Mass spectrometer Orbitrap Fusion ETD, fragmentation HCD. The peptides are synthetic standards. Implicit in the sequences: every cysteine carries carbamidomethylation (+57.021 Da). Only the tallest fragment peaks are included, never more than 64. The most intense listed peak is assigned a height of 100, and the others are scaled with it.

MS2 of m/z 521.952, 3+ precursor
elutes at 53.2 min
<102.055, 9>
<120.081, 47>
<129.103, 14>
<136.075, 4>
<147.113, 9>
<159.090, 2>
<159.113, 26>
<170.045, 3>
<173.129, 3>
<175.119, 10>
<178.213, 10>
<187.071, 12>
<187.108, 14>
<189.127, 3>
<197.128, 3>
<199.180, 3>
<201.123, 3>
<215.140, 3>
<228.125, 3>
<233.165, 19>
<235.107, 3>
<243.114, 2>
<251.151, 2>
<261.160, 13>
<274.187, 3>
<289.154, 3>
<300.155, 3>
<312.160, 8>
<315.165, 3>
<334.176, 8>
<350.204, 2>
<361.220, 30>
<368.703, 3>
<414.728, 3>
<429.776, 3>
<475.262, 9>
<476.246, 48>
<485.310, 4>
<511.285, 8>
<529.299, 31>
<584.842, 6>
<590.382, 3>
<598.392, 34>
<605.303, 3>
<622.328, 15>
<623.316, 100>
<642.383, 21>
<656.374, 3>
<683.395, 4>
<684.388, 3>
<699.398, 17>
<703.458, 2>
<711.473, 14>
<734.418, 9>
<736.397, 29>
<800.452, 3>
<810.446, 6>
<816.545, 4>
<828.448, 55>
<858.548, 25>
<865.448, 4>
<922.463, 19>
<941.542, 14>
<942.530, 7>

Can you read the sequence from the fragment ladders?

The precursor appears at m/z 521.952 with charge 3+; its neutral mass is 1562.834 Da.

Start at 19.018 (water plus a proton) and follow the y series from the C-terminus:
y1 175.119: +156.101 = R
y2 274.187: +99.068 = V
y3 361.220: +87.033 = S
y4 476.246: +115.026 = maybe D
y5 623.316: +147.070 = F
y6 736.397: +113.081 = L/I
y7 865.448: +129.051 = E
y8 922.463: +57.015 = G
Difference between MH+ and the last y ion: 641.38 = a gap, not read here

Here is the b series, read from the N-terminus and starting from a proton (1.007):
b? 315.165: +314.158 = a gap that may be K + W, or Q + W (this step gives no order)
b? 529.299: +214.134 = a gap that may be L/I + T (this step gives no order)
b? 642.383: +113.084 = L/I
b? 699.398: +57.015 = G
b? 828.448: +129.050 = E
b? 941.542: +113.094 = L/I

Putting the steps together: [gap 314.158][gap 214.134]LGELF[gap 115.026]SVR. This is not a full sequence. L = Leu or Ile.

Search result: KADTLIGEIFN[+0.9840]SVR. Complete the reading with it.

The gap of 314.158 is KAD, calculated 314.159.
The gap of 214.134 is TL, calculated 214.132.
The gap of 115.026 is N[+0.9840], calculated 115.027.
Its calculated mass is 1562.830 Da, and the precursor gives 1562.834.

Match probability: 99%
Marked peaks:
y1: 175.119
y2: 274.187
y3: 361.220
y4: 476.246
y5: 623.316
y5++: 312.160
y6: 736.397
y6++: 368.703
y7: 865.448
y8: 922.463
b3: 315.165
b5: 529.299
b6: 642.383
b7: 699.398
b7++: 350.204
b8: 828.448
b8++: 414.728
b9: 941.542
y5-H2O: 605.303
b5-H2O: 511.285
b8-H2O: 810.446
a8: 800.452
int. SV-CO: 159.113
int. AD: 187.071
int. SV: 187.108
int. TL-H2O: 197.128
int. TL: 215.140
int. IF-CO: 233.165
int. IF: 261.160
int. IGE: 300.155
immonium E: 102.055
immonium F: 120.081
b9 13C: 942.530